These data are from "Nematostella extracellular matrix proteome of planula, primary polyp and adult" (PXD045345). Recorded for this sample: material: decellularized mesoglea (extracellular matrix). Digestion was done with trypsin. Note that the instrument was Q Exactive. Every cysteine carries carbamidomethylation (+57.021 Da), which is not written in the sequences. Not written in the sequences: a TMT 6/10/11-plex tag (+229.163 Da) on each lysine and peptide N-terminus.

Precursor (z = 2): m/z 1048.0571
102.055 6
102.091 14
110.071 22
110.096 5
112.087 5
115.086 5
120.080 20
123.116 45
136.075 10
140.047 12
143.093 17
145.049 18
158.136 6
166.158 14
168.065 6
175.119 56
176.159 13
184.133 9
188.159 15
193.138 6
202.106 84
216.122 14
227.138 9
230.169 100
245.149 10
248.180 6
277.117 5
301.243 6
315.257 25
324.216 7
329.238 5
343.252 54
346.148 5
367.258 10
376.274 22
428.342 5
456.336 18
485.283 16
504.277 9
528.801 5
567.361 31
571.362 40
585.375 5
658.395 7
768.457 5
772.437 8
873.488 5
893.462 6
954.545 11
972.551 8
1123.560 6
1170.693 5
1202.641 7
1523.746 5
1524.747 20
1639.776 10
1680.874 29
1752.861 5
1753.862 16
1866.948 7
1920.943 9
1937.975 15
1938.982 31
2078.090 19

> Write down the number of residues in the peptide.
16 amino acid residues.

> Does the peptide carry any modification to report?
Yes. Modification entry: deamidation on Q9.

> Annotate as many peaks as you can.
175.119 -> y1 | 504.277 -> y4 | 893.462 -> y7 | 1123.560 -> y9 | 1524.747 -> y13 | 1639.776 -> y14 | 1752.861 -> y15 | 343.252 -> b1 | 456.336 -> b2 | 571.362 -> b3 | 658.395 -> b4 | 772.437 -> b5 | 873.488 -> b6 | 972.551 -> b7 | 1202.641 -> b9 | 954.545 -> b7-H2O | 315.257 -> a1 | 428.342 -> a2 | 102.055 -> imm(E) | 112.087 -> imm(R-NH3) | 120.080 -> imm(F) | 230.169 -> cleaved tag

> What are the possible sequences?
- LLDSNTVTQ(deam)LFELSER 0.98

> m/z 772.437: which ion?
At m/z 772.437 the ion is b5, which denotes the first 5 residues (LLDSN), charge 1+.

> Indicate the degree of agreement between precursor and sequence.
Theoretical m/z = 1048.0597, thus error = -2.4 ppm.

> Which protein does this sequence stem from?
Proteasome subunit alpha type (NEMVEDRAFT_v1g238636, A7RIX7), residues 60 to 75.

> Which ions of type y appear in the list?
y1, y4, y7, y9, y13, y14 and y15.